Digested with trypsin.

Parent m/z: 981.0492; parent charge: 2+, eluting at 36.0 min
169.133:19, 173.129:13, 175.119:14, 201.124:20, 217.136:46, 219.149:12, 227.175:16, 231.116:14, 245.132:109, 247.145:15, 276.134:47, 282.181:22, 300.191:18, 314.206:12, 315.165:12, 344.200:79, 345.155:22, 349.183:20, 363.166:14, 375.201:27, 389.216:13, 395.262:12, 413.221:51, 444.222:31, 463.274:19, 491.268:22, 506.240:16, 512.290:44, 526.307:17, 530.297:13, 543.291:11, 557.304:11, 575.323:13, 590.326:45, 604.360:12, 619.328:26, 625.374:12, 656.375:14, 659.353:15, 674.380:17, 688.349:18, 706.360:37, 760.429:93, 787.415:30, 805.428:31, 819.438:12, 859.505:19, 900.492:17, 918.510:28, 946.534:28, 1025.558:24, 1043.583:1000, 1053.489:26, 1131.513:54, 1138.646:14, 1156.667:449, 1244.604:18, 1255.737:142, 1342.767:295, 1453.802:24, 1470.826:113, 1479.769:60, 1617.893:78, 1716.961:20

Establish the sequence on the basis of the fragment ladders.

Given a precursor m/z of 981.0492 and a charge of 2+, the neutral mass equals 1960.084 Da.

y ladder, read from the C-terminal end, beginning with water plus a proton (19.018):
y1 175.119: +156.101 = R
y3 349.183: +174.064 = a gap (could be A + C, or S + S, in either order)
y ion 590.326: +241.143 = a gap (could be L/I + Q, in either order)
y ion 760.429: +170.103 = a gap (could be A + V, or G + L/I, in either order)
y ion 859.505: +99.076 = V
y ion 946.534: +87.029 = S
y ion 1043.583: +97.049 = P
y ion 1156.667: +113.084 = L/I
y ion 1255.737: +99.070 = V
y ion 1342.767: +87.030 = S
y ion 1470.826: +128.059 = Q
y ion 1617.893: +147.067 = F
y ion 1716.961: +99.068 = V
Delta (MH+ - last y): 244.13 = a gap (could be F + P, or L/I + M, in either order)

Starting from a proton (1.007), the b series reads from the N-terminus:
b2 245.132: +244.125 = a gap (could be F + P, or L/I + M, in either order)
b3 344.200: +99.068 = V
b4 491.268: +147.068 = F
b5 619.328: +128.060 = Q
b6 706.360: +87.032 = S
b7 805.428: +99.068 = V
b8 918.510: +113.082 = L/I

From these steps alone: [244.125]VFQSVLPSV[170.103][241.143][174.064]R. L = Leu or Ile.

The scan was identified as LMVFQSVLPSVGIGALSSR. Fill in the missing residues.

The gap of 244.125 is LM, calculated 244.125.
The gap of 170.103 is GI, calculated 170.106.
The gap of 241.143 is GAL, calculated 241.143.
The gap of 174.064 is SS, calculated 174.064.
The whole peptide comes to 1960.082 Da, against 1960.084 measured.

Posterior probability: 99%
Ions assigned: 173.129 (internal LS-28), 175.119 (y1), 201.124 (internal LS), 217.136 (a2), 219.149 (internal VF-28), 231.116 (internal MV), 245.132 (b2), 247.145 (internal VF), 276.134 (internal FQ), 282.181 (internal SVL-18), 300.191 (internal SVL), 315.165 (internal QSV), 344.200 (b3), 345.155 (internal FQS-18), 349.183 (y3), 363.166 (internal FQS), 375.201 (internal VFQ), 463.274 (a4), 491.268 (b4), 506.240 (internal MVFQ), 590.326 (y6), 619.328 (b5), 688.349 (b6-18), 706.360 (b6), 760.429 (y8), 787.415 (b7-18), 805.428 (b7), 859.505 (y9), 900.492 (b8-18), 918.510 (b8), 946.534 (y10), 1043.583 (y11), 1156.667 (y12), 1255.737 (y13), 1342.767 (y14), 1453.802 (y15-17), 1470.826 (y15), 1617.893 (y16), 1716.961 (y17)